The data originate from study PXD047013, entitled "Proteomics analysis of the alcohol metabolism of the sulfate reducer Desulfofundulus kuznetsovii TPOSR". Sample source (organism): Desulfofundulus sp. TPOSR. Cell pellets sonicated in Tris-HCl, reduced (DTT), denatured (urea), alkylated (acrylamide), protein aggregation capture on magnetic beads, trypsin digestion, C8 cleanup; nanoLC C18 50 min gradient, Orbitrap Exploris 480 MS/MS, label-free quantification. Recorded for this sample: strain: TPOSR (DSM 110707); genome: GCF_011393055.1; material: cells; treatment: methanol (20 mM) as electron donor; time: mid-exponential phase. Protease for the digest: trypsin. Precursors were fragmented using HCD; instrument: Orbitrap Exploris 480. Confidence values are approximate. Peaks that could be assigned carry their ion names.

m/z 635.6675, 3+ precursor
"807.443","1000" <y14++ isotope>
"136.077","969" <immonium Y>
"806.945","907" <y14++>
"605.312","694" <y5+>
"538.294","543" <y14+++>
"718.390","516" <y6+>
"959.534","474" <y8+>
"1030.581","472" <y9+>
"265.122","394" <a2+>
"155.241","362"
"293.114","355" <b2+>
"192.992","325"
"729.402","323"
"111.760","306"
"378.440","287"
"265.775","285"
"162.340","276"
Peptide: YEPDLEKAIQLGMELR
Certainty: highly likely
Could also be: none found
Chemical formula: C84H137N21O27S
Explained intensity: 75%